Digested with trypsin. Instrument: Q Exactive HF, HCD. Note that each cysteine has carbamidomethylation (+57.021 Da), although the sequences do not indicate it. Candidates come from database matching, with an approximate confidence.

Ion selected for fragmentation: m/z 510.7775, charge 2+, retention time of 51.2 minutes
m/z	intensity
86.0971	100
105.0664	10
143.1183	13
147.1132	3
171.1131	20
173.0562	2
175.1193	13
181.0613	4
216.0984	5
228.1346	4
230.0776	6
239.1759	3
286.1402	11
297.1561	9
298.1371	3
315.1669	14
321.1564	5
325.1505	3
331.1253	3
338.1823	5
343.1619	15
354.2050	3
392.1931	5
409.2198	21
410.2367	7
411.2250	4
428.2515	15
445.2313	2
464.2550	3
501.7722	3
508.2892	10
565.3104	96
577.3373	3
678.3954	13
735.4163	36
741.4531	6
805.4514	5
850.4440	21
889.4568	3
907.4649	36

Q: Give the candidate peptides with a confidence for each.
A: LGDGLGVAYR
Probability correct: 99%

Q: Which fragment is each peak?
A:
* 86.0971 = immonium L/I
* 143.1183 = a2
* 171.1131 = b2
* 173.0562 = internal-GD
* 175.1193 = y1
* 228.1346 = internal-GLG
* 230.0776 = internal-GDG
* 286.1402 = b3
* 315.1669 = a4
* 321.1564 = y2-NH3
* 325.1505 = b4-H2O
* 338.1823 = y2
* 343.1619 = b4
* 392.1931 = y3-NH3
* 409.2198 = y3
* 445.2313 = y9-H2O 2+
* 501.7722 = prec-H2O 2+
* 508.2892 = y4
* 565.3104 = y5
* 678.3954 = y6
* 735.4163 = y7
* 850.4440 = y8
* 889.4568 = y9-H2O
* 907.4649 = y9